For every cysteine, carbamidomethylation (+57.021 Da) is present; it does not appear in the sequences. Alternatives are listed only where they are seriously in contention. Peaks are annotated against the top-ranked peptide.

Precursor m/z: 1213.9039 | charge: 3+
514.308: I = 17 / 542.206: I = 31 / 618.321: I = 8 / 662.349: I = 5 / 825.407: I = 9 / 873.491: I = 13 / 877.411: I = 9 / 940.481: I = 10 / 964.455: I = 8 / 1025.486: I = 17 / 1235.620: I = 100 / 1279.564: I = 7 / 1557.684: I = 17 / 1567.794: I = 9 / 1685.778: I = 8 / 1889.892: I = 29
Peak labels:
- 662.349: y7
- 825.407: y8 +Y
- 1025.486: y10 +AE
- 1235.620: y12 +PI
- 618.321: y12^2+
- 1889.892: y18
- 877.411: b7
- 964.455: b8 +S
- 1279.564: b11 +PSM
- 542.206: int. PAEED
Hits:
1. LGDEYLWSPSMPCTLPAEEDIPIAEYGSSNIGK, 90%
Elemental formula: C161H243N37O55S2
Theoretical neutral mass: 3638.6797 Da
Backbone bonds with an ion: 8 of 32
Protein match: Glutamate--cysteine ligase (gshA, Q88R90)
Protein positions: 94-126
Protein's organism: Pseudomonas putida

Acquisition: The biological material was derived from Pseudomonas putida KT2440. Conditions of this sample: strain: PaW85 (KT2440 isogenic); material: whole cells; genotype: wild type; medium: M9 glucose + casamino acids; time: mid-log phase. The proteins underwent trypsin digestion. Analysis was carried out on LTQ Orbitrap XL.